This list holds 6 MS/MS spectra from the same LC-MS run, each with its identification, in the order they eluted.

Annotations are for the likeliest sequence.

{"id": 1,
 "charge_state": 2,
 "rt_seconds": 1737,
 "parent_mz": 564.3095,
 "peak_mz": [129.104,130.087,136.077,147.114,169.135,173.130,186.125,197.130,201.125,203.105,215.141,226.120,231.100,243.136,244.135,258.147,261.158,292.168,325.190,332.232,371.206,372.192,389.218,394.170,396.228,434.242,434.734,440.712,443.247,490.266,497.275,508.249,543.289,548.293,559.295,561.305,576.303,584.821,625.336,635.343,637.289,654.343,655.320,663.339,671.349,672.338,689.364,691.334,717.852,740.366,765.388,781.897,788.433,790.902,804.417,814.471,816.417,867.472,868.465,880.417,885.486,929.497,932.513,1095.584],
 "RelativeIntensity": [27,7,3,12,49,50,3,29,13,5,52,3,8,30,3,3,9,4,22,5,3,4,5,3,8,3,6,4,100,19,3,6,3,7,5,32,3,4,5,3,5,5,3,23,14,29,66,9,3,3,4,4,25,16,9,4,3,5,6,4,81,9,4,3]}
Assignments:
| m/z | ion |
|---|---|
| 147.114 | y1 +K |
| 261.158 | y2 +N |
| 389.218 | y3 +Q |
| 490.266 | y4 +T |
| 561.305 | y5 +A |
| 689.364 | y6 +Q |
| 788.433 | y7 +V |
| 885.486 | y8 +P |
| 443.247 | y8^2 |
| 243.136 | b2 +LE |
| 867.472 | b8 |
| 129.104 | y1-H2O |
| 130.087 | y1-NH3 |
| 371.206 | y3-H2O |
| 372.192 | y3-NH3 |
| 543.289 | y5-H2O |
| 671.349 | y6-H2O |
| 672.338 | y6-NH3 |
| 868.465 | y8-NH3 |
| 434.242 | y8-H2O^2 |
| 434.734 | y8-NH3^2 |
| 215.141 | a2 |
| 169.135 | int PV-CO |
| 197.130 | int PV |
| 325.190 | int PVQ |
| 396.228 | int PVQA |
| 497.275 | int PVQAT |
| 625.336 | int PVQATQ |
Proposed peptides: {"LEPVQATQNK": "confident"}

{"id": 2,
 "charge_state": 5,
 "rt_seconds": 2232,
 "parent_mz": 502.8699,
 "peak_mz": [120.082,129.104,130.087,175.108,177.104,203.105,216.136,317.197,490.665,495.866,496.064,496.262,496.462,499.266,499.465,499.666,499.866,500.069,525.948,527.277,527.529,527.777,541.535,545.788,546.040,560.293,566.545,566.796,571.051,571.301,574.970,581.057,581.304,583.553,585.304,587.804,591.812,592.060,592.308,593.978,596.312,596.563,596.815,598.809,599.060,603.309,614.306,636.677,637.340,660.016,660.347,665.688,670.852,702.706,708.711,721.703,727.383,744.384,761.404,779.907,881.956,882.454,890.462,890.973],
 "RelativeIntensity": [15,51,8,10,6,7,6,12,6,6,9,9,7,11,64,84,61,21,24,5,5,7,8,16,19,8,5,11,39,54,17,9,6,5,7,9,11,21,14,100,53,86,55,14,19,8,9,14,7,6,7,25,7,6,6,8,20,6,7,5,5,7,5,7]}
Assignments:
| m/z | ion |
|---|---|
| 317.197 | y3 +AAR |
| 525.948 | y13^3 |
| 574.970 | y14^3 +F |
| 890.462 | y15^2 +G |
| 593.978 | y15^3 |
| 636.677 | y16^3 +K |
| 665.688 | y17^3 +S |
| 727.383 | y19^3 +GQ |
| 603.309 | b6 |
| 614.306 | y10-NH3^2 |
| 670.852 | y11-NH3^2 |
| 744.384 | y12-NH3^2 |
| 779.907 | y13-NH3^2 |
| 881.956 | y15-NH3^2 |
| 585.304 | b6-H2O |
| 499.266 | precursor-H2O^5 |
| 499.465 | precursor-NH3^5 |
| 120.082 | imm F |
| 499.666 | precursor-NH3^5 iso1 |
| 499.866 | precursor-NH3^5 iso2 |
| 500.069 | precursor-NH3^5 iso3 |
| 882.454 | y15-NH3^2 iso1 |
Proposed peptides: {"KTTGQSKGFAFISFHRREDAAR": "probable"}

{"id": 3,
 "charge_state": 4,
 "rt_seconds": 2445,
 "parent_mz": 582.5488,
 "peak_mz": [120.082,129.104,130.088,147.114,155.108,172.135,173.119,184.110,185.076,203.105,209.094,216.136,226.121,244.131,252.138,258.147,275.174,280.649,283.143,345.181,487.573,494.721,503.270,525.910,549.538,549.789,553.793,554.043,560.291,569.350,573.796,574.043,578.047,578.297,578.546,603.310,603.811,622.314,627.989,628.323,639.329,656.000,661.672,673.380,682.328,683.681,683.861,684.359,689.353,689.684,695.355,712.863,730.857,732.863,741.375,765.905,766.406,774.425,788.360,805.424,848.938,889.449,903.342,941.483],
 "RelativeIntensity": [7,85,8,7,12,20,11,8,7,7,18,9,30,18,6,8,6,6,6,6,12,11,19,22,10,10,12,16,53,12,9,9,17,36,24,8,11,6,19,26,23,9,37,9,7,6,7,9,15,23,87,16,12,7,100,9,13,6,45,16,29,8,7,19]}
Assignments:
| m/z | ion |
|---|---|
| 603.811 | y9^2 |
| 639.329 | y10^2 +A |
| 712.863 | y11^2 +F |
| 741.375 | y12^2 +G |
| 805.424 | y13^2 +K |
| 848.938 | y14^2 +S |
| 941.483 | y16^2 +GQ |
| 627.989 | y16^3 |
| 661.672 | y17^3 +T |
| 695.355 | y18^3 +T |
| 553.793 | y19^4 +K |
| 244.131 | b2 +DK |
| 345.181 | b3 +T |
| 732.863 | y12-NH3^2 |
| 226.121 | b2-H2O |
| 216.136 | a2 |
| 578.047 | precursor-H2O^4 |
| 578.297 | precursor-NH3^4 |
| 203.105 | int TT |
| 120.082 | imm F |
| 554.043 | y19^4 iso1 |
| 578.546 | precursor-NH3^4 iso1 |
| 628.323 | y16^3 iso1 |
Proposed peptides: {"DKTTGQSKGFAFISFHRRED": "probable"}

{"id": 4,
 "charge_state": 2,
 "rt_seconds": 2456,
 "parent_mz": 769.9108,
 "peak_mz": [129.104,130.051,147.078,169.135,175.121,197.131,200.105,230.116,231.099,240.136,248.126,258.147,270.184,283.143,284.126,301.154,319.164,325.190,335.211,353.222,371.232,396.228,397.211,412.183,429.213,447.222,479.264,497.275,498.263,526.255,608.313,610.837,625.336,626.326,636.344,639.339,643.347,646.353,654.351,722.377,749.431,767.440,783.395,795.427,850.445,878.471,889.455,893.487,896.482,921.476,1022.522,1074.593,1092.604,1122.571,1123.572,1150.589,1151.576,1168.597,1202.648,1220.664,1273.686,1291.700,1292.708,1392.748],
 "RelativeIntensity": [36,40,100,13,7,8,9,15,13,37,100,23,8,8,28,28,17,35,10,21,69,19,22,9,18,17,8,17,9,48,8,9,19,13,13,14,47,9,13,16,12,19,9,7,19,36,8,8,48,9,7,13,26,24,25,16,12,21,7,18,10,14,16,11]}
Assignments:
| m/z | ion |
|---|---|
| 147.078 | y1 +Q |
| 248.126 | y2 +T |
| 319.164 | y3 +A |
| 447.222 | y4 +Q |
| 643.347 | y6 +PV |
| 1168.597 | y11 |
| 258.147 | b2 +EK |
| 371.232 | b3 +L |
| 654.351 | b6 +PGE |
| 767.440 | b7 +L |
| 896.482 | b8 +E |
| 497.275 | b9^2 +P |
| 1092.604 | b10 +V |
| 1220.664 | b11 +Q |
| 610.837 | b11^2 |
| 1291.700 | b12 +A |
| 646.353 | b12^2 |
| 1392.748 | b13 +T |
| 130.051 | y1-NH3 |
| 230.116 | y2-H2O |
| 231.099 | y2-NH3 |
| 301.154 | y3-H2O |
| 429.213 | y4-H2O |
| 625.336 | y6-H2O |
| 626.326 | y6-NH3 |
| 1150.589 | y11-H2O |
| 1151.576 | y11-NH3 |
| 240.136 | b2-H2O |
| 353.222 | b3-H2O |
| 636.344 | b6-H2O |
| 749.431 | b7-H2O |
| 878.471 | b8-H2O |
| 1074.593 | b10-H2O |
| 1202.648 | b11-H2O |
| 1273.686 | b12-H2O |
| 169.135 | int PV-CO |
| 197.131 | int PV |
| 200.105 | int QA |
| 284.126 | int PGE |
| 325.190 | int PVQ |
| 396.228 | int PVQA |
| 397.211 | int LPGE |
| 526.255 | int PGELE |
| 1292.708 | b12 iso1 |
Proposed peptides: {"EKLPGELEPVQATQ": "confident"}

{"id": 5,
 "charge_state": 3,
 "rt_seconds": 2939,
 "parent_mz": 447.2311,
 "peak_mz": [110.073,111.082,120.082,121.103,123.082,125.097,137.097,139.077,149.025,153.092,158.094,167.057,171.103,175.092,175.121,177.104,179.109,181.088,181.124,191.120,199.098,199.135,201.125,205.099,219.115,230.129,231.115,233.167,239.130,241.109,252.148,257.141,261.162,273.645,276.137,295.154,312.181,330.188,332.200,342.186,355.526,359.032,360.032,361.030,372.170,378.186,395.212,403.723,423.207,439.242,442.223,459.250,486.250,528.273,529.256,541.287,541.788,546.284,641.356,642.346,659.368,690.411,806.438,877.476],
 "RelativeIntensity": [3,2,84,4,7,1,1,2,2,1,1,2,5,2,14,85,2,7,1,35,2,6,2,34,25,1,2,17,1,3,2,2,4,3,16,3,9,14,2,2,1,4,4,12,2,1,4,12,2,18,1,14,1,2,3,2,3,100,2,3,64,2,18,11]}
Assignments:
| m/z | ion |
|---|---|
| 175.121 | y1 +R |
| 312.181 | y2 +H |
| 459.250 | y3 +F |
| 230.129 | y3^2 |
| 546.284 | y4 +S |
| 273.645 | y4^2 |
| 659.368 | y5 +I |
| 330.188 | y5^2 |
| 806.438 | y6 +F |
| 403.723 | y6^2 |
| 877.476 | y7 +A |
| 439.242 | y7^2 |
| 342.186 | y8^3 +F |
| 541.287 | y9^2 +G |
| 158.094 | y1-NH3 |
| 295.154 | y2-NH3 |
| 442.223 | y3-NH3 |
| 528.273 | y4-H2O |
| 529.256 | y4-NH3 |
| 641.356 | y5-H2O |
| 642.346 | y5-NH3 |
| 395.212 | y6-NH3^2 |
| 177.104 | int GF-CO |
| 191.120 | int FA-CO |
| 201.125 | int IS |
| 205.099 | int GF |
| 219.115 | int FA |
| 233.167 | int FI-CO |
| 261.162 | int FI |
| 276.137 | int GFA |
| 332.200 | int AFI |
| 372.170 | int SFH |
| 423.207 | int GFAF |
| 110.073 | imm H |
| 120.082 | imm F |
| 541.788 | y9^2 iso1 |
Proposed peptides: {"(+43.01)-SKGFAFISFHR": "probable"}

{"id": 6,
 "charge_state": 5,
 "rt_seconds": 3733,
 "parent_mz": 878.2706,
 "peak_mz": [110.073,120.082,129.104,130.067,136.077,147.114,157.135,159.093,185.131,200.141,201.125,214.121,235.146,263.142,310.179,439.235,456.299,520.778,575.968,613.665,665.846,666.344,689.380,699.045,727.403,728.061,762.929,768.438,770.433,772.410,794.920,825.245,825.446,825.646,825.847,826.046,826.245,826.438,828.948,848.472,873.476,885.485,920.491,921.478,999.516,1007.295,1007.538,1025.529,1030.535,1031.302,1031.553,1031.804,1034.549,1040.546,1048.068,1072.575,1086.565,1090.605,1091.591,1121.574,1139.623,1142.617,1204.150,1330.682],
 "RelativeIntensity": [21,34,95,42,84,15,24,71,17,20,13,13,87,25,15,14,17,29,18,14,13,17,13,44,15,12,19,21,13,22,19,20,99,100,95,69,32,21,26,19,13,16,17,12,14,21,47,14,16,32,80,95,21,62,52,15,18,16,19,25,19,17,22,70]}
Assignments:
| m/z | ion |
|---|---|
| 456.299 | y4 |
| 1040.546 | y9 |
| 520.778 | y9^2 |
| 1139.623 | y10 +V |
| 772.410 | y13^2 +AFW |
| 828.948 | y14^2 +I |
| 885.485 | y15^2 +I |
| 999.516 | y18^2 +GGN |
| 1048.068 | y19^2 +P |
| 699.045 | y19^3 |
| 1091.591 | y20^2 +S |
| 728.061 | y20^3 |
| 1072.575 | y29^3 |
| 873.476 | b24^3 |
| 439.235 | int PGGNI |
| 120.082 | imm F |
| 159.093 | imm W |
Proposed peptides: {"(+42.01)-M(+15.99)GLLDKKSLKISGIKDFSWSPGGNIIAFWVPEDKDIPAR": "probable"}

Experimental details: The sample originates from Homo sapiens. Ion dissociation was performed by HCD.